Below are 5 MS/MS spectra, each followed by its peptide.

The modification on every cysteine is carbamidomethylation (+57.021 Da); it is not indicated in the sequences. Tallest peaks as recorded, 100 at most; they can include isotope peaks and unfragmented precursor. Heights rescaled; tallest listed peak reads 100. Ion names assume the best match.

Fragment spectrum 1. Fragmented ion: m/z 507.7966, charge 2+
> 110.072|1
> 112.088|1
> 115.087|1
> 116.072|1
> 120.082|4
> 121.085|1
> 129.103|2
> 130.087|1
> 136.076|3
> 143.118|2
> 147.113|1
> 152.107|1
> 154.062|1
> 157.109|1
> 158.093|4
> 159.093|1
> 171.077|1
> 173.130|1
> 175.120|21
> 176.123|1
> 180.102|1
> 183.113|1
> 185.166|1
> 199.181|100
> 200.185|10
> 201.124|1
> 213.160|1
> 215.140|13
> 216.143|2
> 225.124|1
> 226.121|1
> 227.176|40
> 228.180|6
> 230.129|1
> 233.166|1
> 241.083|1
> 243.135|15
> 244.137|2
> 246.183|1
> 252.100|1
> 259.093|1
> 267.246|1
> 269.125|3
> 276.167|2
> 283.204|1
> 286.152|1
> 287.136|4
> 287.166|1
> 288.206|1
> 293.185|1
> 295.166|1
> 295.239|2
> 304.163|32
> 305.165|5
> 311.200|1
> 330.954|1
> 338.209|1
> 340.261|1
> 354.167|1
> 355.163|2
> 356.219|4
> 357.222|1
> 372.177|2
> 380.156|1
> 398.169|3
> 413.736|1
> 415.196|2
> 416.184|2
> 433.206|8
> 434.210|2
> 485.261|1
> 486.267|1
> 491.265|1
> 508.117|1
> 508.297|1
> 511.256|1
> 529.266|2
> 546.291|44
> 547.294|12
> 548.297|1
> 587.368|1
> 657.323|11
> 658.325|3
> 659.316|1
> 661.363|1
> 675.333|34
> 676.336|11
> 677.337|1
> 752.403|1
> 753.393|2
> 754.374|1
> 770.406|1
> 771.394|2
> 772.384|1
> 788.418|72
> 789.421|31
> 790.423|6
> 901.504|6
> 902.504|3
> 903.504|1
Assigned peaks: 175.120 y(1) +R, 304.163 y(2) +E, 433.206 y(3) +E, 546.291 y(4) +L, 675.333 y(5) +E, 788.418 y(6) +L, 901.504 y(7) +L, 227.176 b(2) +LL, 340.261 b(3) +L, 157.109 y(1)-H2O, 158.093 y(1)-NH3, 286.152 y(2)-H2O, 287.136 y(2)-NH3, 415.196 y(3)-H2O, 416.184 y(3)-NH3, 529.266 y(4)-NH3, 657.323 y(5)-H2O, 770.406 y(6)-H2O, 771.394 y(6)-NH3, 199.181 a(2), 215.140 int. LE-CO, 225.124 int. LE-H2O, 241.083 int. EE-H2O, 243.135 int. LE, 259.093 int. EE, 338.209 int. LLE-H2O, 354.167 int. ELE-H2O, 356.219 int. LLE, 372.177 int. ELE, 485.261 int. LELE, 112.088 Imm-R-NH3, 176.123 y(1) 13C, 200.185 a(2) 13C, 216.143 int. LE-CO 13C, 228.180 b(2) 13C, 244.137 int. LE 13C, 305.165 y(2) 13C, 357.222 int. LLE 13C, 434.210 y(3) 13C, 486.267 int. LELE 13C, 547.294 y(4) 13C, 548.297 y(4) 13C2, 658.325 y(5)-H2O 13C, 676.336 y(5) 13C, 677.337 y(5) 13C2, 789.421 y(6) 13C, 790.423 y(6) 13C2, 902.504 y(7) 13C, 903.504 y(7) 13C2
Call: LLLELEER (0.99)
Species: Homo sapiens

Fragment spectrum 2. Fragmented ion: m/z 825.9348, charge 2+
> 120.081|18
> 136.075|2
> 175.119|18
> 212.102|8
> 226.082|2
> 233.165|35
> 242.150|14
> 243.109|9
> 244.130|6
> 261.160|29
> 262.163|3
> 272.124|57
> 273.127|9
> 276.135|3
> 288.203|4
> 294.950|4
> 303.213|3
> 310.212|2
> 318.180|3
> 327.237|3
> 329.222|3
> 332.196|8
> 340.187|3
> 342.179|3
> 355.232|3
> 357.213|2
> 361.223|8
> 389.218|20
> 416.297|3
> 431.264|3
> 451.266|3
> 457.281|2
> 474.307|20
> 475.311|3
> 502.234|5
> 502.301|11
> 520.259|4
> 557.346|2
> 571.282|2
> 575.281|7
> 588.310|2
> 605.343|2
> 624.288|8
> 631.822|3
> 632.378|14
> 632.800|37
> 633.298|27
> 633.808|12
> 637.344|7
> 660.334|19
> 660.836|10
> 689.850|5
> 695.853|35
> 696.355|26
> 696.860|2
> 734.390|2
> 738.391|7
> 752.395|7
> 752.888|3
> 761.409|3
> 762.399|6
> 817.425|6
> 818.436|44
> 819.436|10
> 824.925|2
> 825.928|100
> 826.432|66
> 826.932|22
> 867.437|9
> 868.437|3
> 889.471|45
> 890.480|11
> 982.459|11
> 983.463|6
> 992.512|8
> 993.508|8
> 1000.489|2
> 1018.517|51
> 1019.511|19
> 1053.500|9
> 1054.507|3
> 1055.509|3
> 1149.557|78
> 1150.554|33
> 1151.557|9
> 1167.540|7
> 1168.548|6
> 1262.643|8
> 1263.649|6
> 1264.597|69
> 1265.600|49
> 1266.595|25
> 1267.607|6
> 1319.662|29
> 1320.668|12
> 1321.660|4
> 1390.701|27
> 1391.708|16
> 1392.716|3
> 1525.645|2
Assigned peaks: 175.119 y(1) +R, 303.213 y(2) +K, 416.297 y(3) +L, 632.378 y(5) +SE, 761.409 y(6) +E, 818.436 y(7) +G, 889.471 y(8) +A, 1018.517 y(9) +E, 1149.557 y(10) +M, 575.281 y(10) 2+, 1262.643 y(11) +L, 631.822 y(11) 2+, 1319.662 y(12) +G, 660.334 y(12) 2+, 1390.701 y(13) +A, 695.853 y(13) 2+, 752.395 y(14) 2+ +L, 261.160 b(2) +FL, 332.196 b(3) +A, 389.218 b(4) +G, 502.301 b(5) +L, 233.165 a(2), 361.223 a(4), 474.307 a(5), 817.425 precursor-NH3 2+, 825.928 precursor 2+, 242.150 int. LAG, 355.232 int. LAGL, 120.081 Imm-F, 262.163 b(2) 13C, 475.311 a(5) 13C, 660.836 y(12) 2+ 13C, 696.355 y(13) 2+ 13C, 696.860 y(13) 2+ 13C2, 819.436 y(7) 13C, 826.432 precursor 2+ 13C, 826.932 precursor 2+ 13C2, 890.480 y(8) 13C, 1150.554 y(10) 13C, 1151.557 y(10) 13C2, 1263.649 y(11) 13C, 1320.668 y(12) 13C, 1391.708 y(13) 13C, 1392.716 y(13) 13C2
Call: FLAGLMEAGESELKR (0.99)
Species: Homo sapiens

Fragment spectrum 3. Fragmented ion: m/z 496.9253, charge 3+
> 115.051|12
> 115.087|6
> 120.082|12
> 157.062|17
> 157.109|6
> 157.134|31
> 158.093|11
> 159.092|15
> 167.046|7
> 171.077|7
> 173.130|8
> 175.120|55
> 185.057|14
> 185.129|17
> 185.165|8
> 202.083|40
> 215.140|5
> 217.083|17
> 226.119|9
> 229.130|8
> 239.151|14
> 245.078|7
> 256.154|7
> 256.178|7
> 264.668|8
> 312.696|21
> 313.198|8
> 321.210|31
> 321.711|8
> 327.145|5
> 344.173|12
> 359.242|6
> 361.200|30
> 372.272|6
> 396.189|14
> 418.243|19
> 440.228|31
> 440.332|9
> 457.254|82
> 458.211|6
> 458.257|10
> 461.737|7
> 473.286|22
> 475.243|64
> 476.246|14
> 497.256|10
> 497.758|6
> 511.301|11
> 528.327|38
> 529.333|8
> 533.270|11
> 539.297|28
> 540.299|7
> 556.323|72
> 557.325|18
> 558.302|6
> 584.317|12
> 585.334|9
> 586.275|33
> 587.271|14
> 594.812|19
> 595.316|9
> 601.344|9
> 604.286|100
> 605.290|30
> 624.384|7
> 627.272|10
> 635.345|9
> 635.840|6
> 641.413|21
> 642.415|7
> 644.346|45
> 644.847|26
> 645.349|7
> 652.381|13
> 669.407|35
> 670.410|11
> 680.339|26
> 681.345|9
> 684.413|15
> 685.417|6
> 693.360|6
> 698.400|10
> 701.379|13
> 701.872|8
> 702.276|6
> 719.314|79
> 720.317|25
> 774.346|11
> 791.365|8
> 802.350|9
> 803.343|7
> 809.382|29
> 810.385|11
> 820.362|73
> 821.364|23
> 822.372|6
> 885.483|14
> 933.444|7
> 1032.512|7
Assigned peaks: 175.120 y(1) +R, 361.200 y(2) +W, 475.243 y(3) +N, 604.286 y(4) +E, 719.314 y(5) +D, 820.362 y(6) +T, 933.444 y(7) +I, 1032.512 y(8) +V, 594.812 y(9) 2+ +R, 644.346 y(10) 2+ +V, 202.083 b(2) +SN, 457.254 b(4) +VR, 229.130 b(4) 2+, 556.323 b(5) +V, 669.407 b(6) +I, 885.483 b(8) +TD, 157.109 y(1)-H2O, 158.093 y(1)-NH3, 344.173 y(2)-NH3, 586.275 y(4)-H2O, 802.350 y(6)-H2O, 635.345 y(10)-H2O 2+, 185.057 b(2)-NH3, 440.228 b(4)-NH3, 539.297 b(5)-NH3, 652.381 b(6)-NH3, 528.327 a(5), 641.413 a(6), 215.140 int. IT, 217.083 int. TD, 245.078 int. DE, 256.178 int. VR, 159.092 Imm-W, 458.257 b(4) 13C, 476.246 y(3) 13C, 529.333 a(5) 13C, 540.299 b(5)-NH3 13C, 557.325 b(5) 13C, 595.316 y(9) 2+ 13C, 605.290 y(4) 13C, 642.415 a(6) 13C, 644.847 y(10) 2+ 13C, 645.349 y(10) 2+ 13C2, 670.410 b(6) 13C, 720.317 y(5) 13C, 821.364 y(6) 13C, 822.372 y(6) 13C2
Call: SNVRVITDENWR (0.99)
Species: Homo sapiens

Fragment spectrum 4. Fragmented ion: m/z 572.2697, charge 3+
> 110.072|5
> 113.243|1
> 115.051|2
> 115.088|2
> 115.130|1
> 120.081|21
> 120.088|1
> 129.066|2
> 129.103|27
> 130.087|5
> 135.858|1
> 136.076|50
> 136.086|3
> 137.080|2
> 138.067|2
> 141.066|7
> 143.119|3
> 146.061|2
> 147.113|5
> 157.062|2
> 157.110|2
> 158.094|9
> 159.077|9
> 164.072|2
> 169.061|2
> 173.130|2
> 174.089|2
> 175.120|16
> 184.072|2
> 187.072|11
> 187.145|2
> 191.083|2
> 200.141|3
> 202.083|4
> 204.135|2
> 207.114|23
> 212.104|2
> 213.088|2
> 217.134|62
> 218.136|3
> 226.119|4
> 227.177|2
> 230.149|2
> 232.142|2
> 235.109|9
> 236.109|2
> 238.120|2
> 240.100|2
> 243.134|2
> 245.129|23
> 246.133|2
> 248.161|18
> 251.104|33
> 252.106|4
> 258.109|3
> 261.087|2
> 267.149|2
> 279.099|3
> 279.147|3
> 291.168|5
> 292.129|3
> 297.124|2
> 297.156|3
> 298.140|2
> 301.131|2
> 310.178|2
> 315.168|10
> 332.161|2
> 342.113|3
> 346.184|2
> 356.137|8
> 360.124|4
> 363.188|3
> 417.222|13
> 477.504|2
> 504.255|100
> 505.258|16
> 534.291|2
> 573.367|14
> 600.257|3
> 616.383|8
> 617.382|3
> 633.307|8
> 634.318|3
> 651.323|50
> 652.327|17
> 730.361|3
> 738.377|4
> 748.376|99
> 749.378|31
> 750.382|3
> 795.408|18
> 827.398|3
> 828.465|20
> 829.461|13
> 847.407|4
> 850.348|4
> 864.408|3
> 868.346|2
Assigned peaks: 175.120 y(1) +R, 232.142 y(2) +G, 346.184 y(3) +N, 417.222 y(4) +A, 504.255 y(5) +S, 651.323 y(6) +F, 748.376 y(7) +P, 235.109 b(2) +AY, 868.346 b(9), 157.110 y(1)-H2O, 158.094 y(1)-NH3, 633.307 y(6)-H2O, 730.361 y(7)-H2O, 850.348 b(9)-H2O, 207.114 a(2), 129.066 int. AG, 141.066 int. SA-H2O, 159.077 int. SA, 217.134 int. PF-CO, 245.129 int. PF, 332.161 int. PFS, 120.081 Imm-F, 136.076 Imm-Y, 137.080 Imm-Y 13C, 218.136 int. PF-CO 13C, 236.109 b(2) 13C, 246.133 int. PF 13C, 505.258 y(5) 13C, 652.327 y(6) 13C, 749.378 y(7) 13C, 750.382 y(7) 13C2
Call: AYETM[Oxidation]AGAGVPFSANGR (0.99)
Species: Homo sapiens

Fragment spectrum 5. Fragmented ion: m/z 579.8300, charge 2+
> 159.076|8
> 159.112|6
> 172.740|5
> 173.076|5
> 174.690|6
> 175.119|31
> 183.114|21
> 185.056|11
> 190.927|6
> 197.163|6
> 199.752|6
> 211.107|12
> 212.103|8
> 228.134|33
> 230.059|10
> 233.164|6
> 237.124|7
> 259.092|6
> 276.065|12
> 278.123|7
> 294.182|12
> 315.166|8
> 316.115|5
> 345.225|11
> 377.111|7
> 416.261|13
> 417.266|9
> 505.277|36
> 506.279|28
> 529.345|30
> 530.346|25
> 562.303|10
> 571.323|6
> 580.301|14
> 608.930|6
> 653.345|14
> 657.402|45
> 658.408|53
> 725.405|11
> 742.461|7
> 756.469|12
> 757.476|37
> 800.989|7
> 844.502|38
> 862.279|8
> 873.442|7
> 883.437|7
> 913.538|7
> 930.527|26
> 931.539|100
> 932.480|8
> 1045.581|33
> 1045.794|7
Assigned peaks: 175.119 y(1) +R, 345.225 y(3) +GL, 416.261 y(4) +A, 529.345 y(5) +L, 657.402 y(6) +Q, 756.469 y(7) +V, 930.527 y(9) +SS, 228.134 b(2) +LN, 315.166 b(3) +S, 211.107 b(2)-NH3, 530.346 y(5) 13C, 658.408 y(6) 13C, 757.476 y(7) 13C, 931.539 y(9) 13C
Call: LNSSVQLAGLR with an M+1 precursor (0.85); else other (0.15)
Species: Homo sapiens

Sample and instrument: Sample: Homo sapiens. The peptides result from digestion with trypsin. Spectra were acquired by HCD fragmentation.